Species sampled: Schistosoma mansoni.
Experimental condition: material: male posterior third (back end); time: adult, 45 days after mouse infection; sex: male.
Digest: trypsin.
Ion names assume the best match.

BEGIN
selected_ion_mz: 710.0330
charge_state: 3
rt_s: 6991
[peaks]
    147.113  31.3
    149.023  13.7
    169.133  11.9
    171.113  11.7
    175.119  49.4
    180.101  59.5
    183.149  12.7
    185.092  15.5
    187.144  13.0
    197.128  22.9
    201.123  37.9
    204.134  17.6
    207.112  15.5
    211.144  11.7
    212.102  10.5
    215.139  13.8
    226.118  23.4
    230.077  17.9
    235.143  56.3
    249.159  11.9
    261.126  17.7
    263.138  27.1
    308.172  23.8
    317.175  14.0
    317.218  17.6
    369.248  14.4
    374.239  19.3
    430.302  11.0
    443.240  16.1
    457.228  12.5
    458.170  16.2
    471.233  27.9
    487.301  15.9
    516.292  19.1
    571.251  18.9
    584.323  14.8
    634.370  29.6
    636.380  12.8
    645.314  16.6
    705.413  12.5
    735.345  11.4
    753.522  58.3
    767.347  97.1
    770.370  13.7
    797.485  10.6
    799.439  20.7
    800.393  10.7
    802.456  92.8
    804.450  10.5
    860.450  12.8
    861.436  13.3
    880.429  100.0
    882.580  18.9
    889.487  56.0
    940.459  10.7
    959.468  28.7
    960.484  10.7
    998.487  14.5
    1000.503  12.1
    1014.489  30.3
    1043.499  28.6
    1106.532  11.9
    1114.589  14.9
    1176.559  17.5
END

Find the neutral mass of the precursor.
2127.077 Da, found by subtracting 1.00728 from the m/z and multiplying the difference by 3.

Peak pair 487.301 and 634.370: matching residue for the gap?
The spacing of 147.069 matches phenylalanine (F), whose residue mass is 147.068.

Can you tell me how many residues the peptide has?
Residue count: 20.

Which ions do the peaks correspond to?
171.113 -> b2; 175.119 -> y1; 308.172 -> b3; 443.240 -> a4; 471.233 -> b4; 487.301 -> y5; 584.323 -> b5; 634.370 -> y6; 800.393 -> b7; 802.456 -> y8; 889.487 -> y9; 1014.489 -> b9; 1114.589 -> y11

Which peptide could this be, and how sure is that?
IGHYISEVDPQSPAFAAGLR
Reliability: 99%

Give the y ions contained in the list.
y1, y5, y6, y8, y9 and y11.

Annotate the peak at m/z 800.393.
m/z: 800.393 | Ion: b7 | Description: the first 7 residues (IGHYISE), charge 1+

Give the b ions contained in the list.
b2, b3, b4, b5, b7 and b9.

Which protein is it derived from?
Putative pdz domain containing protein (G4VC85), residues 32 to 51.